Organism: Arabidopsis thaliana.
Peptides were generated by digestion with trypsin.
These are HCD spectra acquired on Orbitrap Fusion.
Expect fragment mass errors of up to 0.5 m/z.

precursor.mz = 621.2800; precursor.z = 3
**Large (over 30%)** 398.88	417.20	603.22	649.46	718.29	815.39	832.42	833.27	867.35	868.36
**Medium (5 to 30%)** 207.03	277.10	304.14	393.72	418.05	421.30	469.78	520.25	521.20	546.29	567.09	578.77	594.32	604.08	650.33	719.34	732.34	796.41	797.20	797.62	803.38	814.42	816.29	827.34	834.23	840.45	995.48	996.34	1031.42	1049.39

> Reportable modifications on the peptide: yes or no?
Yes. What should be reported: oxidation on M6.

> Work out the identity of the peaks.
y2	304.14
y3	417.20
y4	546.29
y5	603.22
y6	718.29
y7	832.42
y8	995.48
b3	421.30
b4	520.25
b5	649.46
b6	796.41
b6^2	398.88
y7-NH3	815.39
b7 or y14^2	867.35
y3 isotope	418.05
b4 isotope	521.20
y5 isotope	604.08
y6 isotope	719.34
y7-NH3 isotope	816.29
y7 isotope	833.27
y8 isotope	996.34

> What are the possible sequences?
  KYEVEM(ox)AYNDGELER - very high, 99%

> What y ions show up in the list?
y2, y3, y4, y5, y6, y7 and y8.

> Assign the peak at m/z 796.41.
It is b6 at m/z 796.41: the first 6 residues (KYEVEM), charge 1+.

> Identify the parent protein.
Protein CHUP1, chloroplastic (CHUP1, Q9LI74), residues 119 to 133; the same sequence is also encoded elsewhere (other genes: 3).